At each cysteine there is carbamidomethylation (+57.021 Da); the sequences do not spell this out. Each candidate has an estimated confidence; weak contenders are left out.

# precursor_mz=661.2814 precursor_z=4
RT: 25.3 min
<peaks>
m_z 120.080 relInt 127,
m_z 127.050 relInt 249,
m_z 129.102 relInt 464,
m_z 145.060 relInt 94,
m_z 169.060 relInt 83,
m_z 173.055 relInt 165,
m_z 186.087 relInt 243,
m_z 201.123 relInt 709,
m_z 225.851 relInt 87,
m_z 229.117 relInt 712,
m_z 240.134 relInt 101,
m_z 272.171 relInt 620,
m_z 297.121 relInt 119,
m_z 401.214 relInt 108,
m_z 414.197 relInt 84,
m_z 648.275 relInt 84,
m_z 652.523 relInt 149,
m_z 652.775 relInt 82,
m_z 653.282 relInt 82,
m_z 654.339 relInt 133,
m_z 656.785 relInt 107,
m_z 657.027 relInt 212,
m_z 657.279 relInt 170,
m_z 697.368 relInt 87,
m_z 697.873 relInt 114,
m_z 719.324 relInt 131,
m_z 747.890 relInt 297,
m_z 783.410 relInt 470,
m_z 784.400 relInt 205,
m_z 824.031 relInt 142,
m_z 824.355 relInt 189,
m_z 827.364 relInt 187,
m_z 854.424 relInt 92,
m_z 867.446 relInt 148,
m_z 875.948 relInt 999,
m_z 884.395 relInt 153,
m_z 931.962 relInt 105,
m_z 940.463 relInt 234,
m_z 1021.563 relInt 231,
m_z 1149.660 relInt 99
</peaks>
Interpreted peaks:
- 120.08: imm. F
- 129.10: y1-H2O
- 145.06: a2
- 173.06: b2
- 656.79: precursor-H2O 4+
- 657.03: precursor-NH3 4+
- 657.28: precursor-NH3 4+ isotope
- 719.32: y12 2+
- 824.03: y21 3+
- 827.36: y14 2+
- 884.40: y15 2+
Putative IDs:
1. GDDEKNTDNSEDSRAEDNFNLEK: possible, 60%
Precursor neutral mass: 2641.096 Da

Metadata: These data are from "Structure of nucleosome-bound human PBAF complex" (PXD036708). The sample under study is from Homo sapiens. Sample details: strain: Expi293F; material: purified recombinant PBAF complex bound to acetylated nucleosome; treatment: DSS cross-linking with ADP-BeF3. Digestion of the proteins employed trypsin. Fragmentation was carried out by HCD, with Q Exactive as the instrument.